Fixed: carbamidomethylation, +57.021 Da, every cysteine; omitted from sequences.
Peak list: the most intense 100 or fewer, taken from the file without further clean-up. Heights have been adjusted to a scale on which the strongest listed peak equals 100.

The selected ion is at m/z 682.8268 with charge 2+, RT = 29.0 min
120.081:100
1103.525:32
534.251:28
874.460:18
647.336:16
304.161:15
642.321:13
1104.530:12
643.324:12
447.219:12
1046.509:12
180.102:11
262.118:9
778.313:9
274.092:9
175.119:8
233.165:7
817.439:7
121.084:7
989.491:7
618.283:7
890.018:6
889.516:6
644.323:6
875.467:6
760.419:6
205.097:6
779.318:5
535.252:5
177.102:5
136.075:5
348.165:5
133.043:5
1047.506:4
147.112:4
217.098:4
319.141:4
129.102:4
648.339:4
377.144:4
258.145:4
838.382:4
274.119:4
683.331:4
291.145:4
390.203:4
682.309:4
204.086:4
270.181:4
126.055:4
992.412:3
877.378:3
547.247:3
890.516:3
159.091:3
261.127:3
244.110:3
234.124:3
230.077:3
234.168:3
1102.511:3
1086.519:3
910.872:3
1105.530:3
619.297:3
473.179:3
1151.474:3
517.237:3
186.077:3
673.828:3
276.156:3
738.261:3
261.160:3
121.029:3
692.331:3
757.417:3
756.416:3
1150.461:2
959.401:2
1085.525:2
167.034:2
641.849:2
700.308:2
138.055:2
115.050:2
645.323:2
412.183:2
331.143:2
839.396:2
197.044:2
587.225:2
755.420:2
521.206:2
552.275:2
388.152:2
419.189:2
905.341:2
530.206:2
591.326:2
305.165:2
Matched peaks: 147.112 y1 +K, 276.156 y2 +E, 447.219 y4 +GN, 534.251 y5 +S, 647.336 y6 +L, 760.419 y7 +L, 817.439 y8 +G, 874.460 y9 +G, 989.491 y10 +D, 1046.509 y11 +G, 1103.525 y12 +G, 552.275 y12^2, 205.097 b2 +GF, 262.118 b3 +G, 319.141 b4 +G, 129.102 y1-H2O, 258.145 y2-H2O, 1085.525 y12-H2O, 244.110 b3-H2O, 473.179 b6-H2O, 587.225 b8-H2O, 700.308 b9-H2O, 177.102 a2, 234.124 a3, 291.145 a4, 115.050 int GG, 230.077 int GGD, 120.081 imm(F), 121.084 imm(F)+i, 535.252 y5+i, 648.339 y6+i, 875.467 y9+i, 1047.506 y11+i, 1086.519 y12-H2O+i, 1104.530 y12+i, 1105.530 y12+2i
Interpretation: GFGGGDGGLLSGNEK (0.99)
PTMs: none; Calculated mass: 1363.6368 Da; Explained intensity: 57%; Cleavages seen: 12 of 14; Organism: Homo sapiens; Neutral mass: 1363.639 Da

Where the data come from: Organism: Homo sapiens. The spectra were recorded with HCD fragmentation.